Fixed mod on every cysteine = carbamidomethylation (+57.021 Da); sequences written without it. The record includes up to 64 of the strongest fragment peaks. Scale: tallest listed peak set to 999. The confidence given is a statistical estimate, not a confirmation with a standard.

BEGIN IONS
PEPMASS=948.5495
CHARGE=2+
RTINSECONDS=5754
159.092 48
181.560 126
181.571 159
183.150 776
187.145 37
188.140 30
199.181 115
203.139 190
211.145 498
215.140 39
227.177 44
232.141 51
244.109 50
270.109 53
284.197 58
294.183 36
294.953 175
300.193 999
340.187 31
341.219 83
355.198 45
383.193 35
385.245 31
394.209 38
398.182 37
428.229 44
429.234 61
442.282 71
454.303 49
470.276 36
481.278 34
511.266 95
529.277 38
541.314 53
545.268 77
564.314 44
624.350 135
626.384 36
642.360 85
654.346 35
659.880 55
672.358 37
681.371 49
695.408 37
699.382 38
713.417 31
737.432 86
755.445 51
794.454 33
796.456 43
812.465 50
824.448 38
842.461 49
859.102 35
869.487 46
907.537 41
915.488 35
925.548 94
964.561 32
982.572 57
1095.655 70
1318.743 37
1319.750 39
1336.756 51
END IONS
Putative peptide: LIGWATIK(+42.01)K(+42.01)GTTLEPIA
Match confidence: strong
Competing matches: none in contention
Error: +4.0 ppm
Intensity explained: 42%
Cleavages seen: 11 of 16
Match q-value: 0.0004
Protein match: Eukaryotic translation initiation factor 2 subunit gamma (GCD11, P32481)
Location: 511-527
Protein's organism: Saccharomyces cerevisiae
Precursor neutral mass: 1895.084 Da
Residues the ladder does not order: G10-L13, I16-A17
Labelled peaks: 159.092 (imm. W); 199.181 (a2+); 203.139 (y2+); 227.177 (b2+); 284.197 (b3+); 300.193 (y3+); 340.187 (internal LEP); 385.245 (internal TIK(+42.01)); 428.229 (internal IGWA); 429.234 (y4+); 442.282 (a4+); 454.303 (internal IK(+42.01)K(+42.01)); 470.276 (b4+); 541.314 (b5+); 624.350 (b6-H2O+); 642.360 (b6+); 737.432 (b7-H2O+); 755.445 (b7+); 907.537 (b8-H2O+); 925.548 (b8+); 1095.655 (b9+); 1336.756 (b12-H2O+)

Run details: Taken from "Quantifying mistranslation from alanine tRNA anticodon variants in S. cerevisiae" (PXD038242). Origin (species): Saccharomyces cerevisiae. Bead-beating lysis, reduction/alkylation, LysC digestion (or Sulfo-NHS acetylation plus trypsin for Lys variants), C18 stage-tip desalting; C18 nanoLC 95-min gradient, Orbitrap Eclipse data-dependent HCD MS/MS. Conditions of this sample: material: cells; medium: medium lacking leucine and uracil. Proteins were proteolysed with trypsin. Instrument: Orbitrap Eclipse, HCD.